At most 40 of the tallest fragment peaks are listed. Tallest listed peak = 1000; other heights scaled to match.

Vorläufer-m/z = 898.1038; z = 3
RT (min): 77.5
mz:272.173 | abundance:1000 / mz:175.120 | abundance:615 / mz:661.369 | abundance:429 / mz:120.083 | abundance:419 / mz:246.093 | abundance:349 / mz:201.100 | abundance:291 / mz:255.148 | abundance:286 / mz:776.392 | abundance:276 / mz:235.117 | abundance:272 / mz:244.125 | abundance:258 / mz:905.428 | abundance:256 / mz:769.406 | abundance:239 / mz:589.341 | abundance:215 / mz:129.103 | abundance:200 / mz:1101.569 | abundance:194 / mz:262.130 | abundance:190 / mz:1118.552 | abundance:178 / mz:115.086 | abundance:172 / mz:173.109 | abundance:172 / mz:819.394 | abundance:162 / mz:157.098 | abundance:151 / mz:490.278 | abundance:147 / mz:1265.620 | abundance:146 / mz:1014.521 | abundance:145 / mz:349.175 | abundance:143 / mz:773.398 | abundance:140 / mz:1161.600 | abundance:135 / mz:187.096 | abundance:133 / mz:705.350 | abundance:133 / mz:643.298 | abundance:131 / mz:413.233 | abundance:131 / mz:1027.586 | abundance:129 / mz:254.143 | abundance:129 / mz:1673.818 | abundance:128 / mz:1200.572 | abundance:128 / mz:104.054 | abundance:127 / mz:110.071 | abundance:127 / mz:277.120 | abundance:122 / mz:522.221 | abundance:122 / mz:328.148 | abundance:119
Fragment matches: y1 175.120, y2 272.173, y5 661.369, y6 776.392, y7 905.428, y9 1118.552, y10 1265.620, b3 244.125, y2-NH3 255.148, b14-H2O²⁺ 705.350, a2 115.086, FE internal 277.120, imm(H) 110.071, imm(F) 120.083
Likeliest peptide: AATPHNTKGDLFSSFNVEDFEIPR
Probability: 90%
Alternative assignments: none found
Calculated mass: 2691.2929 Da; Share of listed intensity explained: 50%; Protein match: Predicted membrane components of an uncharacterized iron-regulated ABC-type transporter SufB (Cgl1563, Q8NQ76); Organism: Corynebacterium glutamicum; Neutral mass: 2691.290 Da

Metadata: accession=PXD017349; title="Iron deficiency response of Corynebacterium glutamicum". The sample was obtained from Corynebacterium glutamicum ATCC 13032. Conditions of this sample: strain: ATCC 13032; genotype: wild type; material: cells; medium: glucose minimal medium; time: late exponential phase; treatment: regular iron; dose: 36 µM iron. enzyme=trypsin. Data were collected on TripleTOF 6600.